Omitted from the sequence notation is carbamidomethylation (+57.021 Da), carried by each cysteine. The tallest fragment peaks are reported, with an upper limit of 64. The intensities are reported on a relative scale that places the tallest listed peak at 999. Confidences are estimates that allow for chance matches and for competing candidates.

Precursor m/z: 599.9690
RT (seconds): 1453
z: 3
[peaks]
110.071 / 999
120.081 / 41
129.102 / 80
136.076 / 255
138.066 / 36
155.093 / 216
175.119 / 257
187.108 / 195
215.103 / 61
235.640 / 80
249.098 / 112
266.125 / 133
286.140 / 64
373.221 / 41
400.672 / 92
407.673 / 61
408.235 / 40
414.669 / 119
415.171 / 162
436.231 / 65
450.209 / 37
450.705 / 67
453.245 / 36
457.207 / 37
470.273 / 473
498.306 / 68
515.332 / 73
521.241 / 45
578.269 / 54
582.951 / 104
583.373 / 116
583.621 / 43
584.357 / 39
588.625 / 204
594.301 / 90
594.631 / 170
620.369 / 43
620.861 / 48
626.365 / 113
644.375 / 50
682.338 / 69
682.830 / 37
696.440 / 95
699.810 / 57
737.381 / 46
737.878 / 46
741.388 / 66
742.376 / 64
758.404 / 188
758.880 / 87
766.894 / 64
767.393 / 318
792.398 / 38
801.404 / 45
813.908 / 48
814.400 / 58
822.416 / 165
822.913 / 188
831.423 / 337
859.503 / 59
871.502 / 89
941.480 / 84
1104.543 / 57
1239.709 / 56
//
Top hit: HQGLPQEVLNENLLR, carrying a calcium ion in place of two protons (+37.947 Da) at an undetermined site [0.90]
Source protein: Alpha-S1-casein (CSN1S1, P02662)
Location: 23-37
Species: Bos taurus
Measured neutral mass: 1796.885 Da
Peak assignments: 110.071 is H immonium, 175.119 is y1, 249.098 is b2-NH3, 266.125 is b2, 408.235 is a4, 414.669 is b7²⁺, 436.231 is b4, 498.306 is y4-NH3, 515.332 is y4, 594.301 is precursor-NH3³⁺, 594.631 is precursor-NH3³⁺+i, 626.365 is y5-H2O, 644.375 is y5, 741.388 is y6-NH3, 766.894 is y13²⁺, 822.416 is y14-NH3²⁺, 822.913 is y14-NH3²⁺+i, 871.502 is y7

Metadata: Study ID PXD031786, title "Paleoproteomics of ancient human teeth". Origin (species): Homo sapiens. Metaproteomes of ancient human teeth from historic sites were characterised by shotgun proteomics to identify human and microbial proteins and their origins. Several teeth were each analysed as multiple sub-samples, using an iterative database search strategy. Sample conditions: material: ancient tooth. Digestion enzyme: trypsin. The data come from Orbitrap Exploris 480.